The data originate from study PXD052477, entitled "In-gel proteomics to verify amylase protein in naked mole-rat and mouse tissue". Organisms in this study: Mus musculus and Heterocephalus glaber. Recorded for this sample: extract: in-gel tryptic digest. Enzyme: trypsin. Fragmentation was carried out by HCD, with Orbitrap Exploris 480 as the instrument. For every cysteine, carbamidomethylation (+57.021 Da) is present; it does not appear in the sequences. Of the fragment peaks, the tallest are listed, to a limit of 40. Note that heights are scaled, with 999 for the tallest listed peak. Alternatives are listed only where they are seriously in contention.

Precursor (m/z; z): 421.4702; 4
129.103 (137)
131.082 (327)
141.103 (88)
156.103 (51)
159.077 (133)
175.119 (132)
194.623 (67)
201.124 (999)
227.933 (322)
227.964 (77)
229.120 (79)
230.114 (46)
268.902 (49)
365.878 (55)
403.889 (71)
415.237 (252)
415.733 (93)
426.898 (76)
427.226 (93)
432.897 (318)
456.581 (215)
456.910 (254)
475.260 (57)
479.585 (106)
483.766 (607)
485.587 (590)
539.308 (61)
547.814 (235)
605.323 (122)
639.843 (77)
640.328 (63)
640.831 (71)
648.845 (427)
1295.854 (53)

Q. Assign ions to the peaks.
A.
- 175.119: y1 +R
- 194.623: y3++ +GR
- 415.237: y8++
- 483.766: y9++ +H
- 547.814: y10++ +K
- 605.323: y11++ +D
- 403.889: y11+++
- 648.845: y12++ +S
- 432.897: y12+++
- 456.581: y13+++ +A
- 485.587: y14+++ +S
- 229.120: b2 +DI
- 475.260: y9-NH3++
- 539.308: y10-NH3++
- 639.843: y12-H2O++
- 640.328: y12-NH3++
- 201.124: a2
- 131.082: int. SA-CO
- 159.077: int. SA
- 456.910: y13+++ isotope
- 640.831: y12-NH3++ isotope

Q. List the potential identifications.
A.
  DISASDKHGLAAEGRR - 99%

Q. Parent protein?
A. Myosin-binding protein C, cardiac-type (Mybpc3, A0AAX6QX15, Heterocephalus glaber), residues 48 to 63 (shared; other genes: 1).

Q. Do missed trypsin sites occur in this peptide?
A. Missed after K7 and R15; count 2.

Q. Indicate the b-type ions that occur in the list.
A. b2.